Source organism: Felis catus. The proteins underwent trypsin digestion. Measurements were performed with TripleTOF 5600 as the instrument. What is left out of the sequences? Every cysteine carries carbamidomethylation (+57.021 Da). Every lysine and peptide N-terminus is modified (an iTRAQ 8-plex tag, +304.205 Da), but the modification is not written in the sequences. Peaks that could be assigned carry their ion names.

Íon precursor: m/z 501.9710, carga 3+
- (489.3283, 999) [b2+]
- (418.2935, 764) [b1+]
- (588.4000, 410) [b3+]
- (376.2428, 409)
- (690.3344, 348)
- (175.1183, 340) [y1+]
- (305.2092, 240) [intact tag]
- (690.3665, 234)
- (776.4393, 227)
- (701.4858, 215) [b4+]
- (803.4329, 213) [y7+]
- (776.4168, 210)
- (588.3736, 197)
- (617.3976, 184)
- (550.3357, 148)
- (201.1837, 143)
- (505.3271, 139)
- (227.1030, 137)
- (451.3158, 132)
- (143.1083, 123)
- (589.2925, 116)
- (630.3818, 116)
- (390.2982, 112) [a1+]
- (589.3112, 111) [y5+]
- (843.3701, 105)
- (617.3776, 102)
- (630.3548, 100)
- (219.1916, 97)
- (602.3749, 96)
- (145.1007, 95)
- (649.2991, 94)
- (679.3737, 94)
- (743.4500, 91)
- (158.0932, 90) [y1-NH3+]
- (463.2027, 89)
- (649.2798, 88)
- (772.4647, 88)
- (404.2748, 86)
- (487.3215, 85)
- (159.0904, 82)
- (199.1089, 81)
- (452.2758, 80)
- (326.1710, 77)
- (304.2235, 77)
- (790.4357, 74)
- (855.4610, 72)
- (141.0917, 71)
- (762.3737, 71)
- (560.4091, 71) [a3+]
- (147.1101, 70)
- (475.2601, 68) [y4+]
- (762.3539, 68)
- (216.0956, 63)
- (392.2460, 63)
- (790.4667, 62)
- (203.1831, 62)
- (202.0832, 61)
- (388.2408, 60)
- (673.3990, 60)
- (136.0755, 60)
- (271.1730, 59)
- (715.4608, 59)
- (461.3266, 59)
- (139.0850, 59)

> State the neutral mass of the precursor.
M = (m/z − 1.00728) × 3 = 1502.891 Da.

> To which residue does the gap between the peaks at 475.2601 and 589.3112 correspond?
The peaks are 114.0511 apart, matching asparagine (N) with residue mass 114.0429.

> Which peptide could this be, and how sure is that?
{"LAVLITNSNVR": 0.99}

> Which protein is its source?
Galactokinase 1 (GALK1, A0ABI8ADP9), residues 371 to 381.

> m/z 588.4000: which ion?
The peak at m/z 588.4000 is the ion b3+, which here means the first 3 residues (LAV), charge 1+.